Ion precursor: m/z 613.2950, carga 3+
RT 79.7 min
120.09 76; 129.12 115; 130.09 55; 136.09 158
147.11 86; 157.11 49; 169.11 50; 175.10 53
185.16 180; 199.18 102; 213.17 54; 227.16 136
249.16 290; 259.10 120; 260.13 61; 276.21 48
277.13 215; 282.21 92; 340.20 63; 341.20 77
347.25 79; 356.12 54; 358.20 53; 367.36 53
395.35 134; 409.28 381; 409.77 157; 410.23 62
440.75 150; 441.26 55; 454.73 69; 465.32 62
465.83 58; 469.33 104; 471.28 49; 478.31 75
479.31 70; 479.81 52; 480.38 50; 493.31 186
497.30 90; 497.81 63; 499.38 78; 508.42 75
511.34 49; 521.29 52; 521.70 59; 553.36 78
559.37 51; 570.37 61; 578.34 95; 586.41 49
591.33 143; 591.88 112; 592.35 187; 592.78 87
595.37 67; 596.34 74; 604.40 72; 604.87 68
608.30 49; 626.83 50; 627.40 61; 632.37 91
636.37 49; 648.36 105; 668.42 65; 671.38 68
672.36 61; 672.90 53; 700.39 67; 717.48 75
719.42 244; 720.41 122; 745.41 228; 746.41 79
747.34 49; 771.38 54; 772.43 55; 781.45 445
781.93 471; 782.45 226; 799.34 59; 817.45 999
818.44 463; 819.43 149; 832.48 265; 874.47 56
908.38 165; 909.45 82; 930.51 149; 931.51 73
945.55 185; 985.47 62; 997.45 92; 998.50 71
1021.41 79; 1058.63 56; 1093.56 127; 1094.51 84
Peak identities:
y1 +K: 147.11
y2 +E: 276.21
y3 +A: 347.25
y4 +M: 478.31
y5 +L: 591.33
y6 +E: 720.41
y7 +P: 817.45
y7++: 409.28
y8 +L: 930.51
y8++: 465.83
y9 +Y: 1093.56
y11++ +NK: 668.42
y13++ +PE: 781.45
b2 +M[+15.9949]E: 277.13
b6: 745.41
b7 +Y: 908.38
b7++: 454.73
b8 +L: 1021.41
b8++: 511.34
y1-H2O: 129.12
b3-H2O: 356.12
a1: 120.09
a2: 249.16
b2-H2O or y2-NH3: 259.10
Y immonium: 136.09
y7 isotope: 818.44
b7 isotope: 909.45
y8 isotope: 931.51
y9 isotope: 1094.51
Proposed peptide: M[+15.9949]EPENKYLPELMAEK - near certain, 99%
Modified residues: oxidation on M1 | Calculated monoisotopic mass: 1836.8638 Da | Error: -0.3 ppm | Bond coverage: 11 of 14 | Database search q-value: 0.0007 | From protein: KH domain-containing, RNA-binding, signal transduction-associated protein 1 (KHDRBS1, Q07666) | Protein's organism: Homo sapiens | Observed mass: 1836.863 Da | Order not shown by the fragments: M1-E2, P3-E4, N5-K6

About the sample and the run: The sample material stems from Homo sapiens. The proteins underwent trypsin digestion. MS/MS on Orbitrap Fusion Lumos, fragmentation by HCD. The fragment scans are low resolution (about ±0.5 m/z).